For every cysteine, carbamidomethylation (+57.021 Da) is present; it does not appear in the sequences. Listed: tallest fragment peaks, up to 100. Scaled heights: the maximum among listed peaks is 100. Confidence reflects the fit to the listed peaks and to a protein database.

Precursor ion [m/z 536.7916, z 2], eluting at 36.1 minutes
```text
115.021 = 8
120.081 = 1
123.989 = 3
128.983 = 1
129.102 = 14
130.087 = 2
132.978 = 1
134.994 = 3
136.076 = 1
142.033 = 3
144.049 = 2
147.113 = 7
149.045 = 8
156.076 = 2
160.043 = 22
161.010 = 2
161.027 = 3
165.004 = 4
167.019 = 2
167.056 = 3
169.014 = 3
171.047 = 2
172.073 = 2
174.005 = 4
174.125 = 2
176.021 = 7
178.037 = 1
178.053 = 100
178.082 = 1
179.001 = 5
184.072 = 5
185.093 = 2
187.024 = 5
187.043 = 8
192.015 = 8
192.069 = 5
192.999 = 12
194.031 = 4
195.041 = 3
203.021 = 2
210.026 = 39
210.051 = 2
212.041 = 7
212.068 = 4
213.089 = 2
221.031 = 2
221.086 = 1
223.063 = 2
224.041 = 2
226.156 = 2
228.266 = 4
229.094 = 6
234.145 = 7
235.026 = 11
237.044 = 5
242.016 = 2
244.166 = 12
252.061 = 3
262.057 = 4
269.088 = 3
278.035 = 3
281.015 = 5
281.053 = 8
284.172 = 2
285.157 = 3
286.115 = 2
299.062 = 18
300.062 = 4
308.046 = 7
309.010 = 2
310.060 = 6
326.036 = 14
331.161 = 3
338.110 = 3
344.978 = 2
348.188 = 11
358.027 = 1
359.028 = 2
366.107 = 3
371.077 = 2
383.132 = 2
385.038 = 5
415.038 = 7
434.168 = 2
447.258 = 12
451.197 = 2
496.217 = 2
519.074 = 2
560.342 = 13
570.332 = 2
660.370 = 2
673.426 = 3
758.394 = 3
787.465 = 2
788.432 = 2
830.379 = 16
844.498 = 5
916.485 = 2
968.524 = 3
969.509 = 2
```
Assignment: NNGNILVNSK
Confidence in the match: 90%
Competing matches: none found
Modifications: none | Formula: C44H77N15O16 | Monoisotopic mass: 1071.5673 Da | Mass error: +1.3 ppm | Cleavages seen: 8 of 9 | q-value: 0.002 | Precursor neutral mass: 1071.569 Da | Stretches of unproven order: none
Peaks accounted for: 129.102 y1-H2O; 130.087 y1-NH3; 147.113 y1; 212.068 b2-NH3; 229.094 b2; 234.145 y2; 269.088 b3-NH3; 286.115 b3; 331.161 y3-NH3; 348.188 y3; 383.132 b4-NH3; 447.258 y4; 496.217 b5-NH3; 560.342 y5; 673.426 y6; 787.465 y7; 844.498 y8

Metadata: Taxon: Temnothorax nylanderi. The protease used was trypsin. MS instrument: Q Exactive HF | fragmentation: HCD.